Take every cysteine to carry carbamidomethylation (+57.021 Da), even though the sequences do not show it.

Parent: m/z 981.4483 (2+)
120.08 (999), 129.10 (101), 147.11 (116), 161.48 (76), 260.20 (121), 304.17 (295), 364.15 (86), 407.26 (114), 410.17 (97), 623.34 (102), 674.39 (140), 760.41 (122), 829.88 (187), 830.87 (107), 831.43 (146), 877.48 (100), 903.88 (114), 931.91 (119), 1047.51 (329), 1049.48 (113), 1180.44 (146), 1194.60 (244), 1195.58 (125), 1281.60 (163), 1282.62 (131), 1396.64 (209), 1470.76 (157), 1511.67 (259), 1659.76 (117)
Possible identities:
1) VGFFDDSFSEAHSEFLK | 99%
PTMs: none
Elemental formula: C91H124N20O29
Calculated monoisotopic mass: 1960.8843 Da
Error: -1.2 ppm
Bond coverage: 13 of 16
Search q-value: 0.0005
Protein: Protein disulfide-isomerase A3 (PDIA3, P30101)
Termini: one end was not made by the enzyme
Order not fixed by the main ion series: G2-F3, S9-E10, S13-E14
Interpreted peaks:
mz,ion
120.08,imm F
129.10,a2
147.11,y1
260.20,y2
304.17,b3
407.26,y3
623.34,y5
760.41,y6
829.88,y14++
831.43,y7
931.91,y16++
1047.51,y9
1194.60,y10
1281.60,y11
1396.64,y12
1511.67,y13

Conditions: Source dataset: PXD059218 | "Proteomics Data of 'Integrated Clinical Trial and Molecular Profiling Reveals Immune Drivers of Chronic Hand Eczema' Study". Biological source: Homo sapiens. Recorded for this sample: material: skin. Protein digestion was performed with trypsin. Instrument: Orbitrap Exploris 480; fragmentation: HCD.